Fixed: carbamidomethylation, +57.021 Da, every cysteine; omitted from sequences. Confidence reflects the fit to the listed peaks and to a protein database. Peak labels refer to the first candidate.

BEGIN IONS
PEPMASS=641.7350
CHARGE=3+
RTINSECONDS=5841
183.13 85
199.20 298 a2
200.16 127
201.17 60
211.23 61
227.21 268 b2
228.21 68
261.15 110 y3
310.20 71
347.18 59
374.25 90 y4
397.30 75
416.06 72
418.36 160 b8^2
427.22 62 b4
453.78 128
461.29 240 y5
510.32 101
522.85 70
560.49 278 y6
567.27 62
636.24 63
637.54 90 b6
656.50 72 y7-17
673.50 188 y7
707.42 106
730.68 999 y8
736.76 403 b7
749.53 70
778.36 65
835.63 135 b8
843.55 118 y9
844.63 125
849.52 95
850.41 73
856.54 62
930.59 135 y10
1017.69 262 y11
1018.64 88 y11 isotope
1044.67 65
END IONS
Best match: ILLSPLVVASSLGLVSLGGK [firm, 99%]
Modifications: none
Bonds covered: 14 of 19
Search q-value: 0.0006
Protein: Serpin H1 (Serpinh1, P19324)
Residues: 66-85
Species: Mus musculus
Order not shown by the fragments: L3-S4, P5-L6, G18-K20

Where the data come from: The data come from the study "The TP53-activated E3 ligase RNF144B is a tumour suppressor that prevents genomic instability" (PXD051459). Taxonomy: Mus musculus. Conditions of this sample: material: oncogene-expressing (E1A, HRas G12V) mouse embryonic fibroblasts; genotype: control shRNA (Renilla); medium: DMEM with 10% FBS. The digestion used trypsin. Setup: Orbitrap Eclipse, HCD. Expect fragment mass errors of up to 0.5 m/z.